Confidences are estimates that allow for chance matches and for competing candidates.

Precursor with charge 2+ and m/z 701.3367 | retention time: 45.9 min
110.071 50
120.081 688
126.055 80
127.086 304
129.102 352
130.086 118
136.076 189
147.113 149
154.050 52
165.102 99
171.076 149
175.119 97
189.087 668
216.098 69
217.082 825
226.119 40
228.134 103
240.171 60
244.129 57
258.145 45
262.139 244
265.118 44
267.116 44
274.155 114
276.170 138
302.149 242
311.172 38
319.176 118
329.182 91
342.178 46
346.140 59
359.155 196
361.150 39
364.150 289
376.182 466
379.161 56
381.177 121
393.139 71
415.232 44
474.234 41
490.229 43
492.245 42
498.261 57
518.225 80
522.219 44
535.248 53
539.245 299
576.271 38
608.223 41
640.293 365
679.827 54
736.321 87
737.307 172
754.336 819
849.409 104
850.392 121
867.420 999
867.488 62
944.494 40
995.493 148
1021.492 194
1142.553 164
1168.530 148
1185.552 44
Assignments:
mz,ion
147.113,y1
262.139,y2
376.182,y3
539.245,y4
640.293,y5
754.336,y6
867.420,y7
217.082,b2
364.150,b3
535.248,b4
129.102,y1-H2O
130.086,y1-NH3
244.129,y2-H2O
359.155,y3-NH3
522.219,y4-NH3
736.321,y6-H2O
737.307,y6-NH3
849.409,y7-H2O
850.392,y7-NH3
1021.492,y8-NH3
346.140,b3-H2O
518.225,b4-NH3
189.087,a2
216.098,NT internal
228.134,LN internal
265.118,TY internal
311.172,LNT-H2O internal
319.176,FK[Carbamyl] internal
329.182,LNT internal
361.150,NTY-H2O internal
379.161,NTY internal
393.139,YND internal
492.245,LNTY internal
120.081,immonium F
136.076,immonium Y
Best match: SEFK[Carbamyl]LNTYNDK
Chance of being right: 90%
Alternatives: [Carbamyl]-SEFKLNTYNDK, probability 5%
Mods: carbamylation on K4
Theoretical neutral mass: 1400.6572 Da
Error: +1.2 ppm
Source protein: Collagen alpha-1(XII) chain (COL12A1, Q99715)
Residues: 2374-2384
Taxon: Homo sapiens
Residues the ladder does not order: S1-E2

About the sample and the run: Derived from Homo sapiens. Recorded for this sample: clinical group: histologically normal; time: adult; material: ovary; extract: basic reversed-phase peptide fractionation; method: basic reversed-phase fractionation, LTQ Orbitrap Elite; fraction: 01. The digesting enzyme was trypsin. The experiment used HCD for fragmentation.